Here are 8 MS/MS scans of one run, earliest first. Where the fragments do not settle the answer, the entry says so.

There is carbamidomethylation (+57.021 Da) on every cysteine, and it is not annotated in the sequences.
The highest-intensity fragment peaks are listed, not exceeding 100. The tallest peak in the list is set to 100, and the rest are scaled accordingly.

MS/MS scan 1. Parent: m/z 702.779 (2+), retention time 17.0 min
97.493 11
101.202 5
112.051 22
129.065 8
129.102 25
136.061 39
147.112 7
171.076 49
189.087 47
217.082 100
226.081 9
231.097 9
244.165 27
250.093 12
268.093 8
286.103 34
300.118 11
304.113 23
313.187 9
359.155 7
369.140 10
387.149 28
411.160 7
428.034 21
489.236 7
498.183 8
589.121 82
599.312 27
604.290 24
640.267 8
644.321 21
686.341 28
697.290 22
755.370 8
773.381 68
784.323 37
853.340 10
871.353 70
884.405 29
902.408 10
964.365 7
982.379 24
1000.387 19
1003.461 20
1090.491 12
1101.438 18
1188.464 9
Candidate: TDSTESSGTQS(ph)PK
Conf.: very high
Cleavages seen: 10 of 12
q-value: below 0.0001
Stretches of unproven order: T1-D2, T9-Q10
Fragment annotation: 217.08 -> b2, 871.35 -> y8, 773.38 -> y8-H3PO4, 189.09 -> a2, 784.32 -> y7, 286.10 -> b3-H2O, 387.15 -> b4-H2O, 686.34 -> y7-H3PO4, 244.17 -> y2, 599.31 -> y6-H3PO4, 129.10 -> y1-H2O, 982.38 -> y9-H2O, 304.11 -> b3, 697.29 -> y6, 1003.46 -> y10-H3PO4, 1000.39 -> y9, 1101.44 -> y10, 1090.49 -> y11-H3PO4, 853.34 -> y8-H2O, 902.41 -> y9-H3PO4, 1188.46 -> y11, 231.10 -> TE internal, 313.19 -> y3-H3PO4, 640.27 -> y5, 411.16 -> y3, 147.11 -> y1

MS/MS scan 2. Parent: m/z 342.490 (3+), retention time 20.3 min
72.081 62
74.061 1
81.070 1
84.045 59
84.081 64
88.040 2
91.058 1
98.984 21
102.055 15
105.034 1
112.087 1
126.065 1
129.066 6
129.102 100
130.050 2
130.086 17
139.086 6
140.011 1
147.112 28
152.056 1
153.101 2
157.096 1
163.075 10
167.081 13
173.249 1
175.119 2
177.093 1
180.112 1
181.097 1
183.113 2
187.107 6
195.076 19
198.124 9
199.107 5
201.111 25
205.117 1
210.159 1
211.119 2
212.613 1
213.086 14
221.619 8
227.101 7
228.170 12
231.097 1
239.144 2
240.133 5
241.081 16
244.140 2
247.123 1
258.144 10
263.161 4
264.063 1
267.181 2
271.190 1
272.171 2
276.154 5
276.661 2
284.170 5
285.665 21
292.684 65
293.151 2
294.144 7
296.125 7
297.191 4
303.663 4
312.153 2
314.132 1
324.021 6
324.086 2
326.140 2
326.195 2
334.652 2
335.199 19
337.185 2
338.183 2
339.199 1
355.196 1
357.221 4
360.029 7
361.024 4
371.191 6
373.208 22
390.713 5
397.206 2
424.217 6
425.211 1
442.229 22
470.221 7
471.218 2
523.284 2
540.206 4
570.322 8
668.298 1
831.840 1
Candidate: EEVKS(ph)PEK
Conf.: very high
Cleavages seen: 5 of 7
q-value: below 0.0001
Stretches of unproven order: E1-V3
Fragment annotation: 129.10 -> y1-H2O, 84.08 -> imm. K-NH3, 72.08 -> imm. V, 84.05 -> imm. E-H2O, 147.11 -> y1, 442.23 -> y4-H3PO4, 373.21 -> y3, 285.67 -> y5-H3PO4^2+, 335.20 -> y6-H3PO4^2+, 130.09 -> y1-NH3, 241.08 -> b2-H2O, 102.06 -> a1, 258.14 -> y2-H2O, 570.32 -> y5-H3PO4, 221.62 -> y4-H3PO4^2+, 187.11 -> y3^2+, 276.15 -> y2, 540.21 -> y4, 334.65 -> y5^2+, 326.14 -> y5-NH3^2+, 668.30 -> y5, 355.20 -> y3-H2O, 231.10 -> a2, 74.06 -> y1^2+

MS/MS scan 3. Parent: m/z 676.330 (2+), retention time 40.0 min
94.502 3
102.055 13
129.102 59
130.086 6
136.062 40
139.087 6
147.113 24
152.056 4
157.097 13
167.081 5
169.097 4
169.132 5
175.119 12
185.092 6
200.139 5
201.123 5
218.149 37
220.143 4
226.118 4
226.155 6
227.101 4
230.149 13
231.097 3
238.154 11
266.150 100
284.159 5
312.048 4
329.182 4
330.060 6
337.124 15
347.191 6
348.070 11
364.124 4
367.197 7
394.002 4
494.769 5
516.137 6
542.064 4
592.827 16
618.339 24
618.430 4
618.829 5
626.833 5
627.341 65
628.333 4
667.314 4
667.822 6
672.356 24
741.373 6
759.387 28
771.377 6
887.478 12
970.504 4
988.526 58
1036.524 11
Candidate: S(ph)PVTKSPVEEAK
Conf.: very high
Cleavages seen: 8 of 11
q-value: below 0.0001
Stretches of unproven order: P2-V3, P7-E9
Fragment annotation: 266.15 -> b3-H3PO4, 627.34 -> p-H3PO4^2+, 129.10 -> y1-H2O, 988.53 -> y9, 218.15 -> y2, 759.39 -> y7, 147.11 -> y1, 672.36 -> y6, 592.83 -> y11^2+, 230.15 -> TK internal, 102.06 -> imm. E, 157.10 -> SP-CO internal, 887.48 -> y8, 1036.52 -> b10-H3PO4, 367.20 -> b4-H3PO4, 130.09 -> y1-NH3, 347.19 -> y3, 741.37 -> y7-H2O, 185.09 -> SP internal, 667.82 -> p-NH3^2+, 494.77 -> y9^2+, 200.14 -> y2-H2O, 284.16 -> SPV internal, 201.12 -> y2-NH3, 167.08 -> b2-H3PO4, 364.12 -> b3, 667.31 -> p-H2O^2+, 329.18 -> y3-H2O

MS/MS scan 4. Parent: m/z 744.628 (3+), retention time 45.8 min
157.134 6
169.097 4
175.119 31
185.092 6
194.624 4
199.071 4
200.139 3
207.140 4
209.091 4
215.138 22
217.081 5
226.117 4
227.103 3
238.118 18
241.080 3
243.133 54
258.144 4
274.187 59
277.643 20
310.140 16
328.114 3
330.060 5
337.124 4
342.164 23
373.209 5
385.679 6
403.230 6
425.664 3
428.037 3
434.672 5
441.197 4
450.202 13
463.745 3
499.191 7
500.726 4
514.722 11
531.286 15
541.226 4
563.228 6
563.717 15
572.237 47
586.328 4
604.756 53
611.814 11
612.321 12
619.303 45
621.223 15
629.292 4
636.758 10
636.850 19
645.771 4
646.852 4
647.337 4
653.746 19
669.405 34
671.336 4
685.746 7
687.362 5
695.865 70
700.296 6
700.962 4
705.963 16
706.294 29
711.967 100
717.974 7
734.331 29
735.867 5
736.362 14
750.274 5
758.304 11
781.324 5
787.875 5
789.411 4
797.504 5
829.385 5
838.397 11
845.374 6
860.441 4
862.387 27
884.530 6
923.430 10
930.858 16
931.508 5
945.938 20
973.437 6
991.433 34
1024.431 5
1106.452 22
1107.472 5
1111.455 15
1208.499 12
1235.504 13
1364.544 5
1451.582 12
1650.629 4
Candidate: RRGDS(ph)ESEEDEQDSEEVR
Conf.: very high
Cleavages seen: 12 of 17
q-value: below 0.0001
Stretches of unproven order: R1-D4, S5-E6, S14-E15
Fragment annotation: 711.97 -> p-H3PO4^3+, 274.19 -> y2, 243.13 -> b4^2+, 572.24 -> b10-H3PO4^2+, 619.30 -> y5, 991.43 -> y8, 175.12 -> y1, 734.33 -> y6, 862.39 -> y7, 342.16 -> b6-H3PO4^2+, 1106.45 -> y9, 277.64 -> b5-H3PO4^2+, 930.86 -> b16-H3PO4^2+, 621.22 -> b10^2+, 563.72 -> b9^2+, 1235.50 -> y10, 450.20 -> b8-H3PO4^2+, 1451.58 -> y12, 514.72 -> b9-H3PO4^2+, 758.30 -> b13-H3PO4^2+, 636.76 -> b11-H3PO4^2+, 685.75 -> b11^2+, 499.19 -> b8^2+, 403.23 -> y3, 385.68 -> b7-H3PO4^2+, 1364.54 -> y11, 434.67 -> b7^2+, 217.08 -> ES internal, 199.07 -> ES-H2O internal, 425.66 -> b7-H2O^2+

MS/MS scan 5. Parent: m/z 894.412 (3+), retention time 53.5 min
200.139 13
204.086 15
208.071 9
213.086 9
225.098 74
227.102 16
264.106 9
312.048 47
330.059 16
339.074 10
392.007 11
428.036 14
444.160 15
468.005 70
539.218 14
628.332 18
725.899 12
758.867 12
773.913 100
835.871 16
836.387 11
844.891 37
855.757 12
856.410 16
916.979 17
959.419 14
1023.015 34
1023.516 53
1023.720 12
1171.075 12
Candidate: SHSGTS(ph)PDNTAPPPPPPRPQPSHSR
Conf.: low
Could also be: SHS(ph)GTSPDNTAPPPPPPRPQPSHSR (very low)
The doubt is over which residue is modified.
Fragment annotation (first sequence): 773.91 -> y14^2+, 225.10 -> b2, 1023.52 -> y19^2+ 13C, 1023.02 -> y19^2+, 628.33 -> y11^2+, 916.98 -> y17^2+, 539.22 -> b6-H3PO4

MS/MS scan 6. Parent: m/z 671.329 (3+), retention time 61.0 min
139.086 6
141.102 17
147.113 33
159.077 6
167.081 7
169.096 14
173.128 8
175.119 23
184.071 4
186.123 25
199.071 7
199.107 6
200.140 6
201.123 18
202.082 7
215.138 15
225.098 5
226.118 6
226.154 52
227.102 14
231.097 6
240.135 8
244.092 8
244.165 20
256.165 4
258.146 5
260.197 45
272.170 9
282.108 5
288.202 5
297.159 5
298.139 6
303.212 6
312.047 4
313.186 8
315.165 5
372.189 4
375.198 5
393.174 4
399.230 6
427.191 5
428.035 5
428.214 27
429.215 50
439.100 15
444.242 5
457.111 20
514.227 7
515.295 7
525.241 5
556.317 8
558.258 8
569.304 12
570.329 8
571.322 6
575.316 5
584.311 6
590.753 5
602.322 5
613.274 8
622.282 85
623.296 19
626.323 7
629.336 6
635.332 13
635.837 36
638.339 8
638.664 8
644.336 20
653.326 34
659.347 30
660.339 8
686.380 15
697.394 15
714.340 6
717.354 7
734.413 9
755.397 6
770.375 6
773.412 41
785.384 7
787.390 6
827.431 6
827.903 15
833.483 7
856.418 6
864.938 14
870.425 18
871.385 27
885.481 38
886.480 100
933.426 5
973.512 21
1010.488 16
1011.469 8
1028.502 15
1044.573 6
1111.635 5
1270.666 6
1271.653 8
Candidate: GKGGVTGSPEASISGS(ph)KGDLK
Conf.: high
Cleavages seen: 8 of 20
Stretches of unproven order: G1-K2, G3-V5, T6-S8, P9-E10, A11-S12, S14-D19
Fragment annotation: 260.20 -> y2, 773.41 -> y8-H3PO4, 635.84 -> y13-H3PO4^2+, 147.11 -> y1, 871.39 -> y8, 186.12 -> b2, 973.51 -> y10-H3PO4, 644.34 -> b8, 870.43 -> b10, 1010.49 -> b12-H2O, 686.38 -> y7-H3PO4, 827.90 -> b19-H3PO4^2+, 1028.50 -> b12, 864.94 -> y19-H3PO4^2+, 169.10 -> b2-NH3, 638.66 -> p-H3PO4^3+, 1011.47 -> b12-NH3, 240.14 -> GVT-H2O internal, 626.32 -> b8-H2O, 1270.67 -> y13-H3PO4, 226.12 -> b3-NH3, 298.14 -> PEA internal, 1044.57 -> y11-H3PO4, 399.23 -> b5, 258.15 -> GVT internal, 933.43 -> b20^2+, 427.19 -> y8-H2O^2+, 315.17 -> GGVT internal

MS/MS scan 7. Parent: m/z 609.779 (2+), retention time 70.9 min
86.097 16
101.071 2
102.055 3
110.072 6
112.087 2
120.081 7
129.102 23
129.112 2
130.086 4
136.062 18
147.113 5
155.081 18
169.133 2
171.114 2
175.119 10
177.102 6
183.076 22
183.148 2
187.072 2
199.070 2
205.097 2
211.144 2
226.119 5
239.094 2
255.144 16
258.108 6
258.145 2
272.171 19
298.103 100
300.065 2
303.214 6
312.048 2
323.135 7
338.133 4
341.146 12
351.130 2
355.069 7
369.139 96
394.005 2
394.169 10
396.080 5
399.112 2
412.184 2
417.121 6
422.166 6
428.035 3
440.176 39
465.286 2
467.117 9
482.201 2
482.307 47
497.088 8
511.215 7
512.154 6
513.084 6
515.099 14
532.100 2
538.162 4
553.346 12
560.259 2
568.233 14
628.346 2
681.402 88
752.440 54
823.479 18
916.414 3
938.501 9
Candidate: (ac)-S(ph)ADAAAGAPLPR
Conf.: very high
Cleavages seen: 8 of 11
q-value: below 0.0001
Stretches of unproven order: S1-A2, A6-G7, P9-L10
Fragment annotation: 298.10 -> b3-H3PO4, 369.14 -> b4-H3PO4, 681.40 -> y7, 752.44 -> y8, 482.31 -> y4, 440.18 -> b5-H3PO4, 183.08 -> b2-H3PO4, 272.17 -> y2, 823.48 -> y9, 86.10 -> imm. L/I, 255.14 -> y2-NH3, 568.23 -> b7-H3PO4, 553.35 -> y5, 175.12 -> y1, 938.50 -> y10, 467.12 -> b4, 511.22 -> b6-H3PO4, 258.11 -> ADA internal, 226.12 -> GAP internal, 396.08 -> b3, 187.07 -> AD internal, 183.15 -> PL-CO internal, 211.14 -> PL internal, 465.29 -> y4-NH3, 112.09 -> imm. R-NH3

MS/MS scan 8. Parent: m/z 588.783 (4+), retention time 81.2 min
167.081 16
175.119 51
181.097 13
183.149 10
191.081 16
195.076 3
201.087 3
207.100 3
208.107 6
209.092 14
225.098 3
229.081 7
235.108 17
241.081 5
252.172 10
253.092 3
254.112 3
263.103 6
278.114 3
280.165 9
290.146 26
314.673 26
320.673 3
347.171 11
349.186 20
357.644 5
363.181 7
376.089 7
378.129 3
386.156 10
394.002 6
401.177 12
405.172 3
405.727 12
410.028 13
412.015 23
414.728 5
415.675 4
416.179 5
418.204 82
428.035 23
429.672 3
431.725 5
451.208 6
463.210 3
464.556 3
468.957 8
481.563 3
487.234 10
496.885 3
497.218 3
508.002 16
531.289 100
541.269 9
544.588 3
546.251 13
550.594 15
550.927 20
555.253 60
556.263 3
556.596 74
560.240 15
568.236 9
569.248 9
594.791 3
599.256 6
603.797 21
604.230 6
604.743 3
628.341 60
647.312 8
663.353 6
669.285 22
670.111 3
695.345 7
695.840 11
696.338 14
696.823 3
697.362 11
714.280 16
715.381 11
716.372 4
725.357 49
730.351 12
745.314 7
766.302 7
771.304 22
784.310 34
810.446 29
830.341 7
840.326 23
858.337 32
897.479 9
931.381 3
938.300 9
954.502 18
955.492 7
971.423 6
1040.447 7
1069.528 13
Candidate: QPGLRQPSPSHDGSLS(ph)PLQDR
Conf.: very high
Cleavages seen: 6 of 20
Stretches of unproven order: Q1-S8, P9-S16
Fragment annotation: 531.29 -> y4, 418.20 -> y3, 628.34 -> y5, 175.12 -> y1, 810.45 -> y7-H3PO4, 314.67 -> y5^2+, 290.15 -> y2, 603.80 -> y11-H3PO4^2+, 349.19 -> y6-H3PO4^2+, 954.50 -> y9-H3PO4, 209.09 -> b2-NH3, 696.34 -> y13-H3PO4^2+ 13C, 1069.53 -> y10-H3PO4, 401.18 -> y3-NH3, 405.73 -> y7-H3PO4^2+, 695.84 -> y13-H3PO4^2+, 697.36 -> y6-H3PO4, 897.48 -> y8-H3PO4, 647.31 -> y12-H3PO4^2+, 208.11 -> b2-H2O, 663.35 -> b6-NH3, 497.22 -> y13^3+ 13C, 496.89 -> y13^3+

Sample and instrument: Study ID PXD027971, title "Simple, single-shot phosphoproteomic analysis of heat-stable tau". Species in the dataset: Macaca mulatta and Rattus norvegicus. Sample conditions: material: dorsolateral prefrontal cortex; time: 28.6 years of age; age group: aged; extract: heat-stable fraction, TiO2 phosphopeptide enrichment. The proteins had been digested by trypsin. These spectra were measured on Q Exactive.